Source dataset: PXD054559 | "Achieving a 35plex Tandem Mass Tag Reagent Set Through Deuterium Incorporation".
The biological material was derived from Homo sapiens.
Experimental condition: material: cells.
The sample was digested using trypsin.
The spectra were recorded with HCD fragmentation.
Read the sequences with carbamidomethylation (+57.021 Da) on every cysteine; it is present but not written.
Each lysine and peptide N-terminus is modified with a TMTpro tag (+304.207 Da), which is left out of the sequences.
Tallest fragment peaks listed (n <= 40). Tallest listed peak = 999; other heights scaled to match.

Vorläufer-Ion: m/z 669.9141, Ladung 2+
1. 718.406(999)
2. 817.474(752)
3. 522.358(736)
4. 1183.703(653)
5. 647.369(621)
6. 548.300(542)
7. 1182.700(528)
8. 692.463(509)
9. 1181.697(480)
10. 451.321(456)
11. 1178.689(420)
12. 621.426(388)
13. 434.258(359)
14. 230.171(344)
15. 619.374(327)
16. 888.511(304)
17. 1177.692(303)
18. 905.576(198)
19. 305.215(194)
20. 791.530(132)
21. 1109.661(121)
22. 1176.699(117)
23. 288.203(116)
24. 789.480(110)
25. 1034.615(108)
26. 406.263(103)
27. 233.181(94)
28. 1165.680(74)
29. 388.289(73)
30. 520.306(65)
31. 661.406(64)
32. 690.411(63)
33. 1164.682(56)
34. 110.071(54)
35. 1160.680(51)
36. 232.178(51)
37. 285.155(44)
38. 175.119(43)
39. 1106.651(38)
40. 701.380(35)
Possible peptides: {"ENVAVAK": "confident"}
Mods: only the fixed ones
Molecular formula: C47[13C]14H105N11[15N]4O17
Theoretical neutral mass: 1337.8164 Da
Precursor mass error: -2.1 ppm
Share of listed intensity explained: 65%
Bonds covered: 6 of 6
Species: Homo sapiens
Fragment ions:
ion	m/z
NVA internal	285.155
tag ion	305.215
a1	406.263
b1	434.258
y1	451.321
a2	520.306
y2	522.358
b2	548.300
a3	619.374
y3	621.426
b3	647.369
precursor-NH3 2+	661.406
a4	690.411
y4	692.463
b4-NH3	701.380
b4	718.406
a5	789.480
y5	791.530
b5	817.474
b6	888.511
y6	905.576